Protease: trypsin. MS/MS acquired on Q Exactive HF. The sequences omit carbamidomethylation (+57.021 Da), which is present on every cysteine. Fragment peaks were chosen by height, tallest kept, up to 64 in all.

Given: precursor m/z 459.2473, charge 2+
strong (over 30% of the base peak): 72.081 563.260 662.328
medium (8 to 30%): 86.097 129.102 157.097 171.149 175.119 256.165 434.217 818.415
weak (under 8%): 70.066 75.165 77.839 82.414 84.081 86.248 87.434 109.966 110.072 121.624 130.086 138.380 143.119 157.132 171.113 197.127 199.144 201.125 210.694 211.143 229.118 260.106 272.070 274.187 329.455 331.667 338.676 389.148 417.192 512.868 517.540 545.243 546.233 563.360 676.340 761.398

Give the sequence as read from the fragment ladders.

Precursor m/z = 459.2473, charge = 2+, neutral mass = 916.480 Da.

The y-ion series, read from the C-terminus, with a start of 19.018 (water plus a proton):
y1 175.119: +156.101 = R
y2 274.187: +99.068 = V
y3 434.217: +160.030 = C(+57.02)
y4 563.260: +129.043 = E
y5 662.328: +99.068 = V
y6 761.398: +99.070 = V
y7 818.415: +57.017 = G
MH+ exceeds the last y ion by 99.07, corresponding to V

b series read N-terminus first; origin at a proton (1.007):
b? 157.097: +156.090 = tentatively R, or G + V, order unknown
b? 256.165: +99.068 = V

The peptide VGVVECVR is the match, with a theoretical mass of 916.480 Da.

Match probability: 99%
Fragment ions:
72.081  immonium V
662.328  y5
563.260  y4
818.415  y7
157.097  b2
256.165  b3
129.102  a2
434.217  y3
175.119  y1
171.149  int VV-28
761.398  y6
545.243  y4-18
417.192  y3-17
199.144  int VV
331.667  y5(2+)
389.148  int VEC
274.187  y2
229.118  int VE
546.233  y4-17
201.125  int VE-28
260.106  int CV